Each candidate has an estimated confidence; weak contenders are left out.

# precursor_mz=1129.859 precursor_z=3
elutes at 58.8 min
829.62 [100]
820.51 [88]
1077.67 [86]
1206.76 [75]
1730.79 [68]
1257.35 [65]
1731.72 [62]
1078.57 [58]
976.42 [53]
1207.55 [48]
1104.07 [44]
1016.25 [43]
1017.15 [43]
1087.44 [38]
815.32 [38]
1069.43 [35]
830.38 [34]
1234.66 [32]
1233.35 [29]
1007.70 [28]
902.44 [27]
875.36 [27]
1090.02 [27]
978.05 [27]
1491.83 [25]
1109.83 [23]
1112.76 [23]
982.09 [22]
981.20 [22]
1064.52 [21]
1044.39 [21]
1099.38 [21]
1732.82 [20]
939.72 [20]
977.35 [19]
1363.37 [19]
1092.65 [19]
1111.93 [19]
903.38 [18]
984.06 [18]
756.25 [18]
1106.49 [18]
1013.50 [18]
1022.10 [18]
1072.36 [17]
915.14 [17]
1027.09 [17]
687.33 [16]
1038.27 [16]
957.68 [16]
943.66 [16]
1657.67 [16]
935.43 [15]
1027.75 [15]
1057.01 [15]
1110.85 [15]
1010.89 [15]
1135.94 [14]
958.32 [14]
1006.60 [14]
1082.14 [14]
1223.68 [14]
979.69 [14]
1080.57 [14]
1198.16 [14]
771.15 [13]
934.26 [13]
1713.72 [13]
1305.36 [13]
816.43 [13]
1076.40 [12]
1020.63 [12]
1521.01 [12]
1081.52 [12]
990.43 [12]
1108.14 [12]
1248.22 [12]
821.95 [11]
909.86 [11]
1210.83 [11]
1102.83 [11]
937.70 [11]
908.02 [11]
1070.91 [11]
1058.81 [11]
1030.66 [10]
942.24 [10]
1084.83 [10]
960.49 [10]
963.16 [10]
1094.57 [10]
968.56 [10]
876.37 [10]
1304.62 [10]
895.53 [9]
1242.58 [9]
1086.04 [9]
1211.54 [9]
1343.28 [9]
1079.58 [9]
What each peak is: y8 (875.36), y9 +T (976.42), y16 (1730.79), b6 (687.33), b7 +Q (815.32), b8 +S (902.44), b12 (1242.58), b16 (1657.67), b16 2+ (829.62), b19 2+ +PLS (978.05), b23 2+ (1206.76), b24 2+ +T (1257.35), b28 2+ (1491.83), y10-NH3 (1087.44), b16-H2O 2+ (820.51), b7 13C (816.43), y8 13C (876.37), b8 13C (903.38), y9 13C (977.35), y16 13C (1731.72)
Top hit: (+57.02)-KSSVDIQSPEGGDNSVPLSSIEQTPNEESSNV (very low, 25%)
Observed mass: 3386.555 Da

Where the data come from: The proteins were cleaved with trypsin. MS/MS fragmentation: CID. Fragments were measured at unit resolution, so match them within 0.5 m/z.